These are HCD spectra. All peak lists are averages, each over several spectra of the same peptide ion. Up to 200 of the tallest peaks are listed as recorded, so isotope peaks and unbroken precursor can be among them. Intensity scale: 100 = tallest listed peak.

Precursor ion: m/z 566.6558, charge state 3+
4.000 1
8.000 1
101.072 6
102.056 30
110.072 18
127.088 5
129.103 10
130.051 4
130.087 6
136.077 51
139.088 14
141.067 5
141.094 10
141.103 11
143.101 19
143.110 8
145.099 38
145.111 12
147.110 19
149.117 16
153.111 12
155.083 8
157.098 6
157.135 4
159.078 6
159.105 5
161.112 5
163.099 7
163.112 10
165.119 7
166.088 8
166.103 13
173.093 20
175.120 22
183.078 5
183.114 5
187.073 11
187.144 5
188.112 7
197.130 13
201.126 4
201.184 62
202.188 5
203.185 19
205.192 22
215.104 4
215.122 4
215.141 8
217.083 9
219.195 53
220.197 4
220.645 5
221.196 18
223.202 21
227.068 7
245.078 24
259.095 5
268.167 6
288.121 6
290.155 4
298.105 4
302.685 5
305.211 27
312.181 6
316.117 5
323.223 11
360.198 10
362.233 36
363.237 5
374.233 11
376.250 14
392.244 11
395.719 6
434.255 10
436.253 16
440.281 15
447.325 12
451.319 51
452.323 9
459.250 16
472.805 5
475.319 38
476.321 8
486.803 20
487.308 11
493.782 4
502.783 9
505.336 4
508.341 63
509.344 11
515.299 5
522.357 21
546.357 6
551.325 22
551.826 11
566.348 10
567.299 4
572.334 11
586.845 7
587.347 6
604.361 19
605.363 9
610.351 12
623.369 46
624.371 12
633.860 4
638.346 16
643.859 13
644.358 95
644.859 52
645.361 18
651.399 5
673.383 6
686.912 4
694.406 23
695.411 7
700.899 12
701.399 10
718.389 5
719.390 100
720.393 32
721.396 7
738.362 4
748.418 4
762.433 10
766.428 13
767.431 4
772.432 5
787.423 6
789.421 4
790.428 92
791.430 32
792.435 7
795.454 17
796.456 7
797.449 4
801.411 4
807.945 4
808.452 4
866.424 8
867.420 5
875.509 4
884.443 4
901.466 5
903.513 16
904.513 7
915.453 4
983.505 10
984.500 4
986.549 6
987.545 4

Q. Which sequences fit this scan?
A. [iTRAQ8plex]-GIEDALTADGK[iTRAQ8plex] [0.99]

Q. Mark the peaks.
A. immonium E (102.06); int. TAD (288.12); int. EDA-H2O (298.11); cleaved tag (305.21); int. EDA (316.12); b1 (362.23); b1 13C (363.24); a2 (447.33); y1 (451.32); y1 13C (452.32); b2 (475.32); b2 13C (476.32); y2 (508.34); y2 13C (509.34); b3 (604.36); y3-H2O (605.36); y3 (623.37); y3 13C (624.37); y4 (694.41); y4 13C (695.41); b4 (719.39); b4 13C (720.39); b4 13C2 (721.40); a5 (762.43); b5 (790.43); b5 13C (791.43); b5 13C2 (792.44); y5 (795.45); y5 13C (796.46); y5 13C2 (797.45); a6 (875.51); b6 (903.51); b6 13C (904.51); b7-H2O (986.55); b7-H2O 13C (987.55)

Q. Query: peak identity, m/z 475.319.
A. m/z 475.319 is b2: the first 2 residues (GI), charge 1+.